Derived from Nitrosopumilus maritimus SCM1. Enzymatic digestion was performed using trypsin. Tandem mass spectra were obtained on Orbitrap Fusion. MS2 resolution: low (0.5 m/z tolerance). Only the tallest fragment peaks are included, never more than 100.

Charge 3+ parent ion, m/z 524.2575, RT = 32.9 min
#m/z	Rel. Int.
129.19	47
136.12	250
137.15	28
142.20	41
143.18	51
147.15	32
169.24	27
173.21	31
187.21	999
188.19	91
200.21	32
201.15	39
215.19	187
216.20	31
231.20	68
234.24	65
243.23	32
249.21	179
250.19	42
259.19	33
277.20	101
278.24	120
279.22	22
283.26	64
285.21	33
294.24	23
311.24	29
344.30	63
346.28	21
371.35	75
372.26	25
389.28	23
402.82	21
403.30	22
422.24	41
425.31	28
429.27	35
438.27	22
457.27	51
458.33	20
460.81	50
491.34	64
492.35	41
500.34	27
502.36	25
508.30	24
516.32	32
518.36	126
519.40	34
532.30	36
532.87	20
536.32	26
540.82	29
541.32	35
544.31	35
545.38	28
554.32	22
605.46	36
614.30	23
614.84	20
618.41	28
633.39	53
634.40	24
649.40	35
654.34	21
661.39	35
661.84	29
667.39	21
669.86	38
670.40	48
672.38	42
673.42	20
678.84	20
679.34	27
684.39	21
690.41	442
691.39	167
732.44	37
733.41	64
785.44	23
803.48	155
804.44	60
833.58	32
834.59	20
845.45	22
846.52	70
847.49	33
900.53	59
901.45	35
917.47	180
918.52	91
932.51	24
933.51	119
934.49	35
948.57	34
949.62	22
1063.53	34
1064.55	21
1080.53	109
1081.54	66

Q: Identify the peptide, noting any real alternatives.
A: TIEFYNLGDFHSK
Probability correct: 99%

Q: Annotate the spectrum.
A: 147.15 y1 +K, 234.24 y2 +S, 371.35 y3 +H, 518.36 y4 +F, 633.39 y5 +D, 690.41 y6 +G, 803.48 y7 +L, 917.47 y8 +N, 1080.53 y9 +Y, 540.82 y9++, 215.19 b2 +TI, 344.30 b3 +E, 491.34 b4 +F, 654.34 b5 +Y, 129.19 y1-H2O, 500.34 y4-H2O, 187.21 a2, 136.12 Imm-Y, 372.26 y3 isotope, 519.40 y4 isotope, 634.40 y5 isotope, 691.39 y6 isotope, 804.44 y7 isotope, 918.52 y8 isotope, 1081.54 y9 isotope

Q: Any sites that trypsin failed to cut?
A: Zero missed sites.

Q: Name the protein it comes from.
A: Beta-lactamase domain protein (Nmar_1358, A9A2L5), residues 339 to 351.

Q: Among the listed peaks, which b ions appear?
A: b2, b3, b4 and b5.

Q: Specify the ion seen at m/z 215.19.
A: That peak, m/z 215.19, is b2: the first 2 residues (TI), charge 1+.